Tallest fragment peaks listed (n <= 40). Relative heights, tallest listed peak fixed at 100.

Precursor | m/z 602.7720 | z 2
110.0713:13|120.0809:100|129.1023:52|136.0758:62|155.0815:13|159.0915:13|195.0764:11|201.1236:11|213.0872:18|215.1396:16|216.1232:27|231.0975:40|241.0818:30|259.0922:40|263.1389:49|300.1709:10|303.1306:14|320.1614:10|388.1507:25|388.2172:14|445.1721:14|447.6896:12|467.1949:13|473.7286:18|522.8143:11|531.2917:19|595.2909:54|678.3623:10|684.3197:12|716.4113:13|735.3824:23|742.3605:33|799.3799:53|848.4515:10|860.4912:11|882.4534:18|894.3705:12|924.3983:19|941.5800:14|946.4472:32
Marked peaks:
263.1389  y2 +PF
320.1614  y3 +G
467.1949  y4 +M[+15.9949]
595.2909  y5 +K
742.3605  y6 +F
799.3799  y7 +G
946.4472  y8 +F
473.7286  y8^2
259.0922  b2 +EE
531.2917  y5-CH4SO
678.3623  y6-CH4SO
735.3824  y7-CH4SO
882.4534  y8-CH4SO
241.0818  b2-H2O
388.1507  b3-H2O
445.1721  b4-H2O
924.3983  b8-H2O
231.0975  a2
155.0815  internal GP
120.0809  F immonium
Plausible peptides:
  EEFGFKM[+15.9949]GPF: 99%
Modified residues: oxidation on M7
Calculated monoisotopic mass: 1203.5270 Da
Error: +2.0 ppm
Share of listed intensity explained: 63%
Cleavages seen: 7 of 9
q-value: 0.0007
Protein match: Peroxisomal bifunctional enzyme (EHHADH, Q08426)
Position in protein: 510-519
Species: Homo sapiens
Order not fixed by the main ion series: P9-F10

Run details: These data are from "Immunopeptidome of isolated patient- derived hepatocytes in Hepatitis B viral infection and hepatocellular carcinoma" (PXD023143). Organism: Homo sapiens. Experimental condition: extract: HLA-I bound peptides (immunoprecipitation). The spectra come from peptides that were not subjected to protease digestion. Recorded with HCD fragmentation (instrument: Orbitrap Fusion Lumos).